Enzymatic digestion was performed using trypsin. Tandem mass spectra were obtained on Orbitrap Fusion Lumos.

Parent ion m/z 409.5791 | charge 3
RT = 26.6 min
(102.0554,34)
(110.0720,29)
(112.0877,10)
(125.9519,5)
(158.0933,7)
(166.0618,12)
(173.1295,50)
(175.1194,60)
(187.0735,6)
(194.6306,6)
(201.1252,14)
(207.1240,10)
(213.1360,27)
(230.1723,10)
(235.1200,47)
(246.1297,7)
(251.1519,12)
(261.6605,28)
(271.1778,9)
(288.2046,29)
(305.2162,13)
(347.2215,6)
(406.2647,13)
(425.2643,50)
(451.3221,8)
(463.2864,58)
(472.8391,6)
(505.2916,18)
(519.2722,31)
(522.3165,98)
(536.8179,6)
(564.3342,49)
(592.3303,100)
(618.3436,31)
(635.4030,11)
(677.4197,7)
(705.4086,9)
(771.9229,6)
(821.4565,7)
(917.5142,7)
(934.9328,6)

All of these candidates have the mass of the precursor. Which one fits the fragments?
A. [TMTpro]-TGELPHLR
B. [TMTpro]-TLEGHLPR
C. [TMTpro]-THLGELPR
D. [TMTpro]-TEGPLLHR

A: [TMTpro]-TGELPHLR.

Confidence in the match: firm
Fragment matches: b3 (592.3303), y4 (522.3165), y1 (175.1194), b2 (463.2864), y3 (425.2643), a3 (564.3342), PH internal (235.1200), immonium E (102.0554), y2 (288.2046), immonium H (110.0720), y4^2 (261.6605), y3^2 (213.1360), y4-NH3 (505.2916), whole tag (305.2162), b1 (406.2647), HL internal (251.1519), y5 (635.4030), immonium R-NH3 (112.0877), PH-CO internal (207.1240), y2-NH3 (271.1778), b4 (705.4086), a4 (677.4197), y1-NH3 (158.0933), GE internal (187.0735)